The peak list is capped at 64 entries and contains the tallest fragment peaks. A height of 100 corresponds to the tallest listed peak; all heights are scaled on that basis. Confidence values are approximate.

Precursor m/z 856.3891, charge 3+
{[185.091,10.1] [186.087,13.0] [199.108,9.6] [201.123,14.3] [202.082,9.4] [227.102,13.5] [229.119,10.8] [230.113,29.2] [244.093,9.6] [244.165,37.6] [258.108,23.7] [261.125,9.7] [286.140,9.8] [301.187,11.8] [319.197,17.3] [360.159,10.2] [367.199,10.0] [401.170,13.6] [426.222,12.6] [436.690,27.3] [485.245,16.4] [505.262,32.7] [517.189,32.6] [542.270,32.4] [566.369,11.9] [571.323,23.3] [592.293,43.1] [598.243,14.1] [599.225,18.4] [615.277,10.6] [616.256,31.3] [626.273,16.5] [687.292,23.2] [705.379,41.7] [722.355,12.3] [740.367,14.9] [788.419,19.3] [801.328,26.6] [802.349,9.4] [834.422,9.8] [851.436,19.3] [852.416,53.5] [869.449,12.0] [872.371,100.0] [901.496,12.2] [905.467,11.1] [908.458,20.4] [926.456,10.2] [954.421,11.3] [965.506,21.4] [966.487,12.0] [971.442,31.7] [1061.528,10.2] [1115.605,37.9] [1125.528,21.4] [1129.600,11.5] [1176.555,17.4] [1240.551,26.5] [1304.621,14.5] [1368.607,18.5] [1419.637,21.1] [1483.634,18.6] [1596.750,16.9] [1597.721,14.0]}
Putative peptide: AE[Carbamidomethyl]GSDVANAVLDGADC[Carbamidomethyl]IM[Oxidation]LSGETAK
Confidence: 30%
Other possibilities: [Carbamidomethyl]-AEGSDVANAVLDGADC[Carbamidomethyl]IM[Oxidation]LSGETAK (confidence 25%); AEGSD[Carbamidomethyl]VANAVLDGADC[Carbamidomethyl]IM[Oxidation]LSGETAK (confidence 10%)
Same sequence; the site is what is uncertain.
Annotation for the leading candidate:
internal-AN	186.087
y2-NH3	201.123
internal-LD	229.119
a2	230.113
internal-E[Carbamidomethyl]G	244.093
b2	258.108
internal-IM[Oxidation]	261.125
internal-DVA	286.140
y3-H2O	301.187
y3	319.197
y5	505.262
b5	517.189
y6	592.293
b6-H2O	598.243
b6	616.256
b7	687.292
y7	705.379
y8-CH4SO	788.419
b8	801.328
y8	852.416
b9	872.371
y9-CH4SO	901.496
b10-NH3	954.421
y9	965.506
b10	971.442
y10-CH4SO	1061.528
y10	1125.528
y11-CH4SO	1176.555
y11	1240.551
y13-CH4SO	1304.621
y13	1368.607
y14-CH4SO	1419.637
y14	1483.634

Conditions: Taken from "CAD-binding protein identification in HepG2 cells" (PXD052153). The sample material stems from Homo sapiens. The sample: strain: HepG2; material: cell lysate; genotype: stable expression of FLAG-tagged CAD; treatment: pull-down with bait FLAG-CAD; extract: anti-FLAG M2 affinity purification, on-bead tryptic digest. Protein digestion was performed with trypsin. Fragmentation: HCD; instrument: Q Exactive.